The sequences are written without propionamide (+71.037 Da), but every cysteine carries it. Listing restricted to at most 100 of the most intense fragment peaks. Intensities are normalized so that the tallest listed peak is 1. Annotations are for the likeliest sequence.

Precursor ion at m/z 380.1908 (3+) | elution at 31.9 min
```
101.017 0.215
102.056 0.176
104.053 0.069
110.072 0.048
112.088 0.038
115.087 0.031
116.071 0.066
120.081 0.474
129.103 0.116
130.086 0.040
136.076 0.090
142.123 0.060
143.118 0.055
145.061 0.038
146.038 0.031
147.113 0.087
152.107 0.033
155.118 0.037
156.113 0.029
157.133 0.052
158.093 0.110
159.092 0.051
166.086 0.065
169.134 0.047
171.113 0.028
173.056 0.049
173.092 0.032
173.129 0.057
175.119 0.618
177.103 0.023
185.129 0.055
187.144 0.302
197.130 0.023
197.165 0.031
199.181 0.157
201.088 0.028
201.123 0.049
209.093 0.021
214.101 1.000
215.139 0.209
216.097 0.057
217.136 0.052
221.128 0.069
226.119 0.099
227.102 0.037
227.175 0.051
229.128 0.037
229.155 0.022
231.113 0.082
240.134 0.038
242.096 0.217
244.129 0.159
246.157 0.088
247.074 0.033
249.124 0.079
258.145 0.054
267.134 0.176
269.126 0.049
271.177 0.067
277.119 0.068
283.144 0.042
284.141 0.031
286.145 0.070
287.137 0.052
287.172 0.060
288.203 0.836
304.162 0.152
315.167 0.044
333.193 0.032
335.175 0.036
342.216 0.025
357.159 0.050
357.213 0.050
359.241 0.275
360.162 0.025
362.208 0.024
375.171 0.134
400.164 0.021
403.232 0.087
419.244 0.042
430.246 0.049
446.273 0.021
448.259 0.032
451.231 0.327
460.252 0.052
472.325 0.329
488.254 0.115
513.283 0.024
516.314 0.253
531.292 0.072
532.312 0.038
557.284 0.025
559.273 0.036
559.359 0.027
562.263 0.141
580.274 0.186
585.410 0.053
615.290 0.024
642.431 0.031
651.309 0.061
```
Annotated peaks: 175.119: y1 | 120.081: F immonium | 451.231: y3 | 580.274: y4 | 102.056: E immonium | 244.129: b2 | 304.162: y2 | 562.263: y4-H2O | 375.171: b3 | 488.254: b4 | 158.093: y1-NH3 | 226.119: y3^2+ | 104.053: M immonium | 651.309: y5 | 287.137: y2-NH3 | 357.159: b3-H2O | 112.088: R-NH3 immonium | 227.102: b2-NH3 | 360.162: internal-DML
Assignment: KDMLAEFER
Estimated probability: 99%
Mods: none | Calculated monoisotopic mass: 1137.5488 Da | Mass error: +1.5 ppm | Backbone bonds with an ion: 7 of 8 | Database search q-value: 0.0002 | Neutral mass: 1137.551 Da

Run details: Digestion enzyme: trypsin. The experiment used Q Exactive as its mass spectrometer.